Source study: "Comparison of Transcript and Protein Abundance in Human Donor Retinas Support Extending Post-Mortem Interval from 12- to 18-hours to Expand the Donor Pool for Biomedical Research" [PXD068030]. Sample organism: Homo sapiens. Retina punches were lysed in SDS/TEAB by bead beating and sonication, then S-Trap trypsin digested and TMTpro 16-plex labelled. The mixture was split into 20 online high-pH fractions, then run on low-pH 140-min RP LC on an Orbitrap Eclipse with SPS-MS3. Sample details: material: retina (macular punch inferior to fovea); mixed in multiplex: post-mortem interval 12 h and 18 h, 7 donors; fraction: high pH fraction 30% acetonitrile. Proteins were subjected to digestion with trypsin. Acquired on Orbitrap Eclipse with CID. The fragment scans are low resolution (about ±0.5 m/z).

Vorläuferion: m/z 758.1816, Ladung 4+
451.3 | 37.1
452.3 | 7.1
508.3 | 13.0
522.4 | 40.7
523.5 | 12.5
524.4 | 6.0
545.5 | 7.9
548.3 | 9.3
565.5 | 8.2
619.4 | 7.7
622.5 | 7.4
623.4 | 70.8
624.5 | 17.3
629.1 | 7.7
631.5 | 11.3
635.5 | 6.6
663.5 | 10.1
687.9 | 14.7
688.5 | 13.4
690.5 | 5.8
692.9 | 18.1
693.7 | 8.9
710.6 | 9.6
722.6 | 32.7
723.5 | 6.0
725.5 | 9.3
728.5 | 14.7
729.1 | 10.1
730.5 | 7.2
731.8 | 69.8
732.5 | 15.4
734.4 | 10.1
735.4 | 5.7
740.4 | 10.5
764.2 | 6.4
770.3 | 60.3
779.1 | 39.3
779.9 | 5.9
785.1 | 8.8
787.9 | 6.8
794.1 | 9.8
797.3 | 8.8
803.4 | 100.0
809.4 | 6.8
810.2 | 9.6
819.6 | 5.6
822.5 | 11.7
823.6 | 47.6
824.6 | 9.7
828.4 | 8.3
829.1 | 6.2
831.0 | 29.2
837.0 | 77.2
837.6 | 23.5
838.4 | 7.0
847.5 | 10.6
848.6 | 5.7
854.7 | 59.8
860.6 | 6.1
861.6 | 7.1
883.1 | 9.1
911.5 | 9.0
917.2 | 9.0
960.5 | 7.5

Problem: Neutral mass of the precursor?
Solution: 3028.697 Da, calculated as (m/z − 1.00728) × 4.

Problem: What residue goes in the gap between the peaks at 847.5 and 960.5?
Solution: For a gap of 113.0, the match is leucine or isoleucine (L/I), with residue mass 113.1.

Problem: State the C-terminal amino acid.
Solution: K (lysine).

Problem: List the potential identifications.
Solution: (tmtpro)-LDGAWLEGDLSLADK(tmtpro)DVTAK(tmtpro) (99%)

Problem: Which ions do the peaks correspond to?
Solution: y1 at 451.3; y1 M+1 at 452.3; y2 at 522.4; y2 M+1 at 523.5; y3 at 623.4; y3 M+1 at 624.5; y6++ at 635.5; b10++ at 687.9; y4 or b11-H2O++ at 722.6; y8++ or y15+++ at 728.5; b11++ at 731.8; b12-H2O++ at 779.1; b13++ at 823.6; y5 at 837.6; b5 at 847.5; b5 M+1 at 848.6; b6 at 960.5

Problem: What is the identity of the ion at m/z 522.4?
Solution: m/z 522.4: y2, the last 2 residues (AK), charge 1+.

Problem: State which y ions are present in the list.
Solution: y1, y2, y3, y5 and y6.

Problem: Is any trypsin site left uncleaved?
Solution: Cleavage did not occur after K15; the total is 1.

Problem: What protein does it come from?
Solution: Protein AHNAK2 (AHNAK2, Q8IVF2), residues 975 to 994.